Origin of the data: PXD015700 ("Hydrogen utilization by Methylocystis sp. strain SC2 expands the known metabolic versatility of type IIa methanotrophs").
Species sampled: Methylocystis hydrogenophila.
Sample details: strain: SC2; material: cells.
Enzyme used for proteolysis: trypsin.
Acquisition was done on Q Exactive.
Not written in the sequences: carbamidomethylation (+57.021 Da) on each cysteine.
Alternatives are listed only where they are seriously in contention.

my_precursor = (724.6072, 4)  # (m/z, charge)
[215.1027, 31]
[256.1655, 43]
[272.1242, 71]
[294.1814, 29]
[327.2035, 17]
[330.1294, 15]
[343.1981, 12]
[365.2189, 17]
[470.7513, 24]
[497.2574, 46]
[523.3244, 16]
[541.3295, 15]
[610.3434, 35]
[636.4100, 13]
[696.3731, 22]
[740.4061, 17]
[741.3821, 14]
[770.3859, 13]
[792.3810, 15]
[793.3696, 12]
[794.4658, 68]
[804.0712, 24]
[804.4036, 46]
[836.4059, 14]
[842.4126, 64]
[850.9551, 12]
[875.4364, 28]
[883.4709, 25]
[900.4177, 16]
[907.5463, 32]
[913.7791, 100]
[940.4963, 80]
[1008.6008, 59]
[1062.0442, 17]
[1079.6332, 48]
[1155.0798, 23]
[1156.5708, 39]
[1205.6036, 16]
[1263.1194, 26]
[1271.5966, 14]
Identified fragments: 294.1814 (y2), 365.2189 (y3), 696.3731 (y6), 940.4963 (y8), 470.7513 (y8++), 1156.5708 (y10), 1271.5966 (y11), 883.4709 (y15++), 1062.0442 (y18++), 1155.0798 (y20++), 770.3859 (y20+++), 1205.6036 (y21++), 804.0712 (y21+++), 1263.1194 (y22++), 842.4126 (y22+++), 875.4364 (y23+++), 913.7791 (y24+++), 272.1242 (b3), 804.4036 (b15-NH3++), 215.1027 (internal VD), 330.1294 (internal DVD)
Plausible peptides: {"GVDVDTGEELDRKPLDSEPFSMLAFK": "high, 99%"}
Calculated mass: 2894.4008 Da | Error: -0.4 ppm | Backbone bonds with an ion: 13 of 25 | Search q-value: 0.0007 | Source protein: Elongation factor G (fusA, A0A3G8M7C7) | Measured neutral mass: 2894.400 Da